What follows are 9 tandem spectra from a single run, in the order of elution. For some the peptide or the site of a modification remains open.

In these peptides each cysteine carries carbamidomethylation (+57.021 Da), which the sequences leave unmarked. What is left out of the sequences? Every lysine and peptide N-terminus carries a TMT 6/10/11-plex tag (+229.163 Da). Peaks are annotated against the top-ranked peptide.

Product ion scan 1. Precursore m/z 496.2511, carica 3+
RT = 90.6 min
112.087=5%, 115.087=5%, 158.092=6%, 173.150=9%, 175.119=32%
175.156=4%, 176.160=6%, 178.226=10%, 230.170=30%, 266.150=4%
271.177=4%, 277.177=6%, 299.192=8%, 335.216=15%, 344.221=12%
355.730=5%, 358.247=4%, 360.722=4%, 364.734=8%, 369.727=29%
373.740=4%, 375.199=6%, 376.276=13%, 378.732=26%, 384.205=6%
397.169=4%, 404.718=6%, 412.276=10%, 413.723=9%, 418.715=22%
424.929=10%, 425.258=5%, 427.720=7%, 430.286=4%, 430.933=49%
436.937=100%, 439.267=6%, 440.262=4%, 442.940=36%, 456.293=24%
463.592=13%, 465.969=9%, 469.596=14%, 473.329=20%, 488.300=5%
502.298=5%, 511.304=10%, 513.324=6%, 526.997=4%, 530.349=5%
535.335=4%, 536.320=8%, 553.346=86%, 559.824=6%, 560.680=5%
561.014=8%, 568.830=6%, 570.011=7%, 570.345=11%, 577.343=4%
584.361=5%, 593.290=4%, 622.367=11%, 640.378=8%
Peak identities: 175.119 is y1 +R | 456.293 is y4 +PAI | 553.346 is y5 +P | 277.177 is y5^2 | 397.169 is b1 +S[Phospho] | 384.205 is b4^2 +LTR | 158.092 is y1-NH3 | 271.177 is y2-NH3 | 439.267 is y4-NH3 | 536.320 is y5-NH3 | 622.367 is y6-H3PO4 | 440.262 is y8-H3PO4^2 | 412.276 is b2-H3PO4 | 513.324 is b3-H3PO4 | 593.290 is b3-H2O | 335.216 is b4-H3PO4^2 | 375.199 is b4-H2O^2 | 418.715 is b5-H3PO4^2 | 463.592 is precursor-H3PO4^3 | 266.150 is internal PPA | 112.087 is imm R-NH3 | 230.170 is tag ion
Best candidate: S[Phospho]LTRS[Phospho]PPAIR [95%]

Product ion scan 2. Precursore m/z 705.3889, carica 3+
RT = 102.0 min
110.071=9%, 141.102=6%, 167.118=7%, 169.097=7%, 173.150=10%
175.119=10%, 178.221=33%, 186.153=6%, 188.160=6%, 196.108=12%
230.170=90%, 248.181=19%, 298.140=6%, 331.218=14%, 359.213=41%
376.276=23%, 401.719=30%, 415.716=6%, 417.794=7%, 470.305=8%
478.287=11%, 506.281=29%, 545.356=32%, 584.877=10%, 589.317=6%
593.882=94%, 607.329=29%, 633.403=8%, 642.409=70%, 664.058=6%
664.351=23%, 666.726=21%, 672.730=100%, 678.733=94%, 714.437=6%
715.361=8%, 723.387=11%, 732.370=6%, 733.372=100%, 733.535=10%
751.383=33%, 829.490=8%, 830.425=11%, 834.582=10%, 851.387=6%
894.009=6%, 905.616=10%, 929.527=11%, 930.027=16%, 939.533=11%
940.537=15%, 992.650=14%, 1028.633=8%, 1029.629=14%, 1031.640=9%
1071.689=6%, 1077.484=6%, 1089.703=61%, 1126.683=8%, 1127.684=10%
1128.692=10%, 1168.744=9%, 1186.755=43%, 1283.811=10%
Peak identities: 376.276 is y1 +K | 733.535 is y2 +K | 834.582 is y3 +T | 417.794 is y3^2 | 905.616 is y4 +A | 992.650 is y5 +S | 1089.703 is y6 +P | 545.356 is y6^2 | 1186.755 is y7 +P | 593.882 is y7^2 | 1283.811 is y8 +P | 642.409 is y8^2 | 359.213 is b1 +E | 506.281 is b2 +F | 607.329 is b3 +T | 664.351 is b4 +G | 1071.689 is y6-H2O | 1168.744 is y7-H2O | 584.877 is y7-H2O^2 | 633.403 is y8-H2O^2 | 829.490 is y12-H3PO4^2 | 589.317 is b3-H2O | 733.372 is b5-H3PO4 | 830.425 is b6-H3PO4 | 331.218 is a1 | 478.287 is a2 | 672.730 is precursor-H3PO4^3 | 714.437 is internal PSATK | 230.170 is tag ion
Best candidate: EFTGS[Phospho]PPPSATKK [99%]

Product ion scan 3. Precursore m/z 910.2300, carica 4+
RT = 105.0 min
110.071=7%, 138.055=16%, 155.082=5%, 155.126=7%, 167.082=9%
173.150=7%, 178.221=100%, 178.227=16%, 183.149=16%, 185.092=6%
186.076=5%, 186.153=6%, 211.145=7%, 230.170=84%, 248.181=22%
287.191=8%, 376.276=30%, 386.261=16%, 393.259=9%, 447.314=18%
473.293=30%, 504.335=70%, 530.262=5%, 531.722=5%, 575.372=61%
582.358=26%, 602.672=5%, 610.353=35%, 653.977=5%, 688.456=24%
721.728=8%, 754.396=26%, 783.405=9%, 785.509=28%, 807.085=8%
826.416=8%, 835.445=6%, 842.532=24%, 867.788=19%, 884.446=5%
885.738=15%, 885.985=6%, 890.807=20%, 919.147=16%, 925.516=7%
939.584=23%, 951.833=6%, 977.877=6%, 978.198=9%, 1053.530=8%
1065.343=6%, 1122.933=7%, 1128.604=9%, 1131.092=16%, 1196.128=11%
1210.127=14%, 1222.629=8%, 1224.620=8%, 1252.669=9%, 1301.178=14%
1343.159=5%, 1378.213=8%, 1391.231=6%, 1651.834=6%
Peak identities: 376.276 is y1 +K | 447.314 is y2 +A | 504.335 is y3 +G | 575.372 is y4 +A | 688.456 is y5 +L | 785.509 is y6 +P | 393.259 is y6^2 | 842.532 is y7 +G | 939.584 is y8 +P | 287.191 is b1 +G | 386.261 is b2 +V | 473.293 is b3 +S | 610.353 is b4 +H | 1131.092 is b17^2 | 754.396 is b17^3 | 783.405 is b18^3 +S | 1210.127 is b19^2 +A | 807.085 is b19^3 | 1301.178 is b21-H3PO4^2 | 1378.213 is b23-H3PO4^2 | 582.358 is a4 | 885.738 is precursor-H3PO4^4 | 155.082 is internal PG | 183.149 is internal PL-CO | 211.145 is internal PL | 110.071 is imm H | 230.170 is tag ion | 885.985 is precursor-H3PO4^4+i
Best candidate: GVSHPGEKAENQRPAEDSALS[Phospho]PGPLAGAK [95%]

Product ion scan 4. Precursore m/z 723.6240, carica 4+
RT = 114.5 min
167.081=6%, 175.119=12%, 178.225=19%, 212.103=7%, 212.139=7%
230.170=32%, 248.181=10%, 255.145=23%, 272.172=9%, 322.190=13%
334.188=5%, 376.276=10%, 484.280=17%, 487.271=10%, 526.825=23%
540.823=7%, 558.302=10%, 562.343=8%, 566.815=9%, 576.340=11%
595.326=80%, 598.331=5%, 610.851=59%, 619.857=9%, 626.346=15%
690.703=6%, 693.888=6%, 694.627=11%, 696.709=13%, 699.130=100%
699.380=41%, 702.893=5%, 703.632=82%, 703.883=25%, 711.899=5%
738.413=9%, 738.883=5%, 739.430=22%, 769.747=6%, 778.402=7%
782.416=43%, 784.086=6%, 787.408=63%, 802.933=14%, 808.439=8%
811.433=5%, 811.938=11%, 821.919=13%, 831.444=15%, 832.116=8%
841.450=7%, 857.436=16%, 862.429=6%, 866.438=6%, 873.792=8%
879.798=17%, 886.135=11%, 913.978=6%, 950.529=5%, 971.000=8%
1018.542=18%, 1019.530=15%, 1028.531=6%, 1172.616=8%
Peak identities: 175.119 is y1 +R | 272.172 is y2 +P | 598.331 is y6 | 782.416 is y8 +PS | 566.815 is y11^2 +PPR | 595.326 is y12^2 +G | 738.883 is y15^2 +SAE | 487.271 is b3 +AAD | 322.190 is b4^2 +R | 484.280 is b7^2 +LPN | 540.823 is b8^2 +L | 576.340 is b9^2 +A | 787.408 is b13^2 | 255.145 is y2-NH3 | 1018.542 is y10-NH3 | 558.302 is y11-NH3^2 | 1172.616 is y12-NH3 | 821.919 is y17-H3PO4^2 | 857.436 is y18-H3PO4^2 | 913.978 is y19-H3PO4^2 | 971.000 is y20-H3PO4^2 | 1019.530 is y21-H3PO4^2 | 626.346 is b4-NH3 | 739.430 is b5-NH3 | 950.529 is b7-NH3 | 610.851 is b10-H3PO4^2 | 702.893 is b12-H3PO4^2 | 738.413 is b13-H3PO4^2 | 778.402 is b13-H2O^2 | 802.933 is b14-H3PO4^2 | 831.444 is b15-H3PO4^2 | 699.130 is precursor-H3PO4^4 | 212.103 is internal PN | 230.170 is tag ion | 699.380 is precursor-H3PO4^4+i
Best candidate: AADRLPNLAS[Phospho]PSAEGPPRPSPGTAPR [98%]

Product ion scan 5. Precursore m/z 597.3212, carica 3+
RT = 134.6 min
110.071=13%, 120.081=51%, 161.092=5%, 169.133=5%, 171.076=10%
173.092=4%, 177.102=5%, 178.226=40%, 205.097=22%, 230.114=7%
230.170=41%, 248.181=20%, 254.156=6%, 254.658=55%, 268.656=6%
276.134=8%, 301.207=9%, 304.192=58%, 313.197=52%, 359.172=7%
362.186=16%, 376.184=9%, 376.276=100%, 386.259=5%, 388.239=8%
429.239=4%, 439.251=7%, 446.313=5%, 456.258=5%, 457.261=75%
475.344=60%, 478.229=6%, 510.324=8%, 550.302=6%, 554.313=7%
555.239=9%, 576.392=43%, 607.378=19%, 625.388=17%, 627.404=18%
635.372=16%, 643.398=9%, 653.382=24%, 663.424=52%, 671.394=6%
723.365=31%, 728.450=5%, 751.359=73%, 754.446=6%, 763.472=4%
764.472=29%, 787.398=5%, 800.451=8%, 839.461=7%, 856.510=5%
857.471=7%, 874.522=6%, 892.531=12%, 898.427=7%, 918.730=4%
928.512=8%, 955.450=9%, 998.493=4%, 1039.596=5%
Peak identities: 376.276 is y1 +K | 475.344 is y2 +V | 576.392 is y3 +T | 663.424 is y4 +S | 764.472 is y5 +T | 892.531 is y7 +GA | 1039.596 is y8 +F | 301.207 is b1 +A | 388.239 is b2 +S | 555.239 is b3 +S[Phospho] | 751.359 is b5 +PV | 898.427 is b6 +F | 955.450 is b7 +G | 874.522 is y7-H2O | 457.261 is b3-H3PO4 | 554.313 is b4-H3PO4 | 653.382 is b5-H3PO4 | 800.451 is b6-H3PO4 | 857.471 is b7-H3PO4 | 928.512 is b8-H3PO4 | 723.365 is a5 | 173.092 is internal AT | 177.102 is internal FG-CO | 205.097 is internal FG | 230.114 is internal GAT | 276.134 is internal FGA | 120.081 is imm F | 230.170 is tag ion
Best candidate: ASS[Phospho]PVFGATSTVK [98%]

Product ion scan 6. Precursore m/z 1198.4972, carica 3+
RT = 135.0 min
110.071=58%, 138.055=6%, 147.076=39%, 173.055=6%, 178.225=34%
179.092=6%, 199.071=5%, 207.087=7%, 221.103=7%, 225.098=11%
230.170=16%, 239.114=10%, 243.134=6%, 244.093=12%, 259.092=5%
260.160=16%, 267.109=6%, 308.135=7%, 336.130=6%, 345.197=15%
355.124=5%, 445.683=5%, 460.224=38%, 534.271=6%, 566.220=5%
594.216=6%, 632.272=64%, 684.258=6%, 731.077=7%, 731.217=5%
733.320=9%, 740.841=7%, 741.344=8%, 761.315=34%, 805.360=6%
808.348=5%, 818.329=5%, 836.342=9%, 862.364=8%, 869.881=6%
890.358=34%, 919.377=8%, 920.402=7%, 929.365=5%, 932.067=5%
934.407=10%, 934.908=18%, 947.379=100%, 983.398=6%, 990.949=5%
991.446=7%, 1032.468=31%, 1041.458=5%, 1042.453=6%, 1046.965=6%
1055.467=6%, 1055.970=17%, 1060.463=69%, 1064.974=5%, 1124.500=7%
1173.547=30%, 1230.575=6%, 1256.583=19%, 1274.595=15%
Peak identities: 147.076 is y1 +Q | 260.160 is y2 +L | 345.197 is b1 +D | 460.224 is b2 +D | 632.272 is b4 +GD | 761.315 is b5 +E | 890.358 is b6 +E | 947.379 is b7 +G | 1060.463 is b8 +L | 1173.547 is b9 +L | 1274.595 is b10 +T | 983.398 is b15^2 | 243.134 is y2-NH3 | 929.365 is b7-H2O | 1042.453 is b8-H2O | 1256.583 is b10-H2O | 740.841 is b12-H3PO4^2 | 805.360 is b13-H3PO4^2 | 869.881 is b14-H3PO4^2 | 934.407 is b15-H3PO4^2 | 990.949 is b16-H3PO4^2 | 1055.467 is b17-H3PO4^2 | 733.320 is a5 | 862.364 is a6 | 1032.468 is a8 | 173.055 is internal DG | 207.087 is internal HS-H2O | 221.103 is internal TH-H2O | 225.098 is internal HS | 239.114 is internal TH | 244.093 is internal QD | 259.092 is internal EE | 267.109 is internal EH | 110.071 is imm H | 230.170 is tag ion | 741.344 is b12-H3PO4^2+i | 934.908 is b15-H3PO4^2+i | 991.446 is b16-H3PO4^2+i
Best candidate: DDGDEEGLLTHS[Phospho]EEELEHSQDTDAEDGALQ [95%]

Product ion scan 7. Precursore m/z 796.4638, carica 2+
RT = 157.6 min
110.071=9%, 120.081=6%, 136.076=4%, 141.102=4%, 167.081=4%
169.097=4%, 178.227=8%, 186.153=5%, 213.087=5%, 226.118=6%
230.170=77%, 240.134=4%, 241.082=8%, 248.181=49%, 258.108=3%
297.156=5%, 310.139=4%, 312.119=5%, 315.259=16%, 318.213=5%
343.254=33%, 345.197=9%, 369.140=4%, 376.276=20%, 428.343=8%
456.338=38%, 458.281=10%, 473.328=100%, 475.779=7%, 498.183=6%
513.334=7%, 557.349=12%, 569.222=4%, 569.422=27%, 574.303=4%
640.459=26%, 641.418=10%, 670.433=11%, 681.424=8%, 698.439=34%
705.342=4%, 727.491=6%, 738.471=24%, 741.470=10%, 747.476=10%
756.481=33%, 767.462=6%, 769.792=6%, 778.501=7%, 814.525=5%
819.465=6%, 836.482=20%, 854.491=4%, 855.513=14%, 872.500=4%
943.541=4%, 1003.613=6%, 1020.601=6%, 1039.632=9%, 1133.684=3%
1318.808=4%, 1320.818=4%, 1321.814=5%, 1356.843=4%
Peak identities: 376.276 is y1 +K | 473.328 is y2 +P | 698.439 is y4 +PQ | 343.254 is b1 +L | 456.338 is b2 +I | 569.422 is b3 +L | 640.459 is b4 +A | 727.491 is b5 +S | 767.462 is y5-H3PO4 | 854.491 is y6-H3PO4 | 315.259 is a1 | 428.343 is a2 | 747.476 is precursor-H3PO4^2 | 226.118 is internal PQ | 230.170 is tag ion
Best candidate: LILASS[Phospho]PQPK [99%]

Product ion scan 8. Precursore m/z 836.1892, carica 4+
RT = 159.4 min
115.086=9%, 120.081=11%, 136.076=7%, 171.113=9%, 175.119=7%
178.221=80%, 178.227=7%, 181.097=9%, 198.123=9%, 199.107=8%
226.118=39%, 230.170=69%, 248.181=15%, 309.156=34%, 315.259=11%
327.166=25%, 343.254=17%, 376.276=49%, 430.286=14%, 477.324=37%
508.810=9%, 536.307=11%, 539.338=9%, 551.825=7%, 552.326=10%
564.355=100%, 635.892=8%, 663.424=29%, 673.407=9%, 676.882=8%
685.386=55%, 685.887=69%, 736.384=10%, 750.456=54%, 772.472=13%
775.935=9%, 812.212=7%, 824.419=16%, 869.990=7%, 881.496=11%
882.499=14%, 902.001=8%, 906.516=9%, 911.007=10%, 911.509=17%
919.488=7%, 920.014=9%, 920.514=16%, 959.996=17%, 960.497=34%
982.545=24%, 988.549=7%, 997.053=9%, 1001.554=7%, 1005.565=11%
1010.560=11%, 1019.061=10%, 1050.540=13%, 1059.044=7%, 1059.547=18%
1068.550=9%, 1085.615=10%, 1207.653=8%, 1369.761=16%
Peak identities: 376.276 is y1 +K | 477.324 is y2 +T | 564.355 is y3 +S | 663.424 is y4 +V | 750.456 is y5 +S | 881.496 is y6 +M | 982.545 is y7 +T | 1207.653 is y9 +PQ | 343.254 is b1 +L | 430.286 is b2 +S | 673.407 is b5 +VGS | 772.472 is b6 +V | 551.825 is b9^2 +SSR | 1085.615 is b9-NH3 | 1369.761 is b12-H3PO4 | 685.386 is b12-H3PO4^2 | 824.419 is b14-H2O^2 | 920.014 is b17-H3PO4^2 | 959.996 is b17-H2O^2 | 1019.061 is b19-H3PO4^2 | 1059.044 is b19-H2O^2 | 1059.547 is b19-NH3^2 | 315.259 is a1 | 171.113 is internal LG | 181.097 is internal PT-H2O | 198.123 is internal PQ-CO | 199.107 is internal PT | 226.118 is internal PQ | 309.156 is internal TPQ-H2O | 327.166 is internal TPQ | 230.170 is tag ion | 685.887 is b12-H3PO4^2+i | 920.514 is b17-H3PO4^2+i | 960.497 is b17-H2O^2+i
Best candidate: LSVGSVSSRPST[Phospho]PTLGTPTPQTMSVSTK [65%]; LSVGSVSSRPS[Phospho]TPTLGTPTPQTMSVSTK [30%]

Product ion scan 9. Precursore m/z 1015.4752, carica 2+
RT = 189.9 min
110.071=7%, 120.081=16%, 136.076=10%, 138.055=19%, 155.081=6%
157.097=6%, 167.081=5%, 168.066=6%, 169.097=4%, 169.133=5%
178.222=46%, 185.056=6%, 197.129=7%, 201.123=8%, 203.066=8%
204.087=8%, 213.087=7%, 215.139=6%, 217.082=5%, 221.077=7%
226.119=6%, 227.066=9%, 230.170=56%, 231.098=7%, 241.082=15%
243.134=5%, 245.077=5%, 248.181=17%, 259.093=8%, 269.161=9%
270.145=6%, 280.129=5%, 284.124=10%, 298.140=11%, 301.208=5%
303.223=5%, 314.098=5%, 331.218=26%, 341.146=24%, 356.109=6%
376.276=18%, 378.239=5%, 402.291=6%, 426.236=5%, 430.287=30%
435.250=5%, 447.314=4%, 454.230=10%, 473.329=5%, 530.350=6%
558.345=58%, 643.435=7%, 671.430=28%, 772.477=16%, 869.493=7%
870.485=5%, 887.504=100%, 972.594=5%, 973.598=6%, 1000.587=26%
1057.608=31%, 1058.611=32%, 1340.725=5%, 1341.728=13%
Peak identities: 221.077 is y2 +DS | 331.218 is b1 +T | 430.287 is b2 +V | 558.345 is b3 +Q | 671.430 is b4 +L | 772.477 is b5 +T | 887.504 is b6 +D | 1000.587 is b7 +L | 1057.608 is b8 +G | 203.066 is y2-H2O | 869.493 is b6-H2O | 870.485 is b6-NH3 | 1340.725 is b11-H3PO4 | 303.223 is a1 | 402.291 is a2 | 530.350 is a3 | 643.435 is a4 | 972.594 is a7 | 157.097 is internal GV | 197.129 is internal LT-H2O | 215.139 is internal LT | 217.082 is internal TD | 227.066 is internal ED-H2O | 231.098 is internal EE-CO | 241.082 is internal EE-H2O | 243.134 is internal LE | 245.077 is internal ED | 259.093 is internal EE | 230.170 is tag ion | 973.598 is a7+i | 1058.611 is b8+i
Best candidate: TVQLTDLGVS[Phospho]DLEEDS [95%]

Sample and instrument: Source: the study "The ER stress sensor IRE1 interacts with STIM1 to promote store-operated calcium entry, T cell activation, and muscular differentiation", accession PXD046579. Species: Mus musculus. Recorded for this sample: strain: mouse embryonic fibroblasts; material: cells; medium: 25 mM glucose medium; extract: Fe-NTA phosphopeptide enrichment; mixed genotypes: IRE1 knockout and IRE1 knockout with IRE1-HA re-expression. Proteins were subjected to digestion with trypsin. MS2 spectra: HCD, acquired on Orbitrap Fusion Lumos.